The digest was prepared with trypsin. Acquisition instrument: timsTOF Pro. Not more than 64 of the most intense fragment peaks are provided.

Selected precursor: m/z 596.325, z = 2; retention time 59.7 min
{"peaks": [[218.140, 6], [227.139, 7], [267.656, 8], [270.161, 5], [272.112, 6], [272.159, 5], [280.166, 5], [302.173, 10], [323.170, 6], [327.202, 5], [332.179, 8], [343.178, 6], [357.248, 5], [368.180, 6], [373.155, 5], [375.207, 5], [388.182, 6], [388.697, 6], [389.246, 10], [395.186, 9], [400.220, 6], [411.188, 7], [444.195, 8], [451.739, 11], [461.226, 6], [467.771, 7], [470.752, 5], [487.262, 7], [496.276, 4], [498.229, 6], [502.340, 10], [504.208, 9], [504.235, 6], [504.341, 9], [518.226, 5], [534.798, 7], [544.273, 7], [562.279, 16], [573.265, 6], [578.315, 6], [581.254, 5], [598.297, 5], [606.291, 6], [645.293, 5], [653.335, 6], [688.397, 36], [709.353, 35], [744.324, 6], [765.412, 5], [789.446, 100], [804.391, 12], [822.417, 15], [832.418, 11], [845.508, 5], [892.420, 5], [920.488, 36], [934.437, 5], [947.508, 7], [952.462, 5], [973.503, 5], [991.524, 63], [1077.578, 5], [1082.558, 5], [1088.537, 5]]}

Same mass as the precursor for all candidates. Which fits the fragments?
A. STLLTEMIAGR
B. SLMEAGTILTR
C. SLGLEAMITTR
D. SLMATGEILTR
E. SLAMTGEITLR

Answer: E
Number of matched b and y ions: 1 for A, 3 for B, 1 for C, 5 for D and 7 for E.

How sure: 0.99
Annotation:
- 272.159: b(3)
- 389.246: y(3)
- 451.739: y(8)-H2O^2+
- 487.262: y(9)-H2O^2+
- 502.340: y(4)
- 688.397: y(6)
- 789.446: y(7)
- 920.488: y(8)
- 973.503: y(9)-H2O
- 991.524: y(9)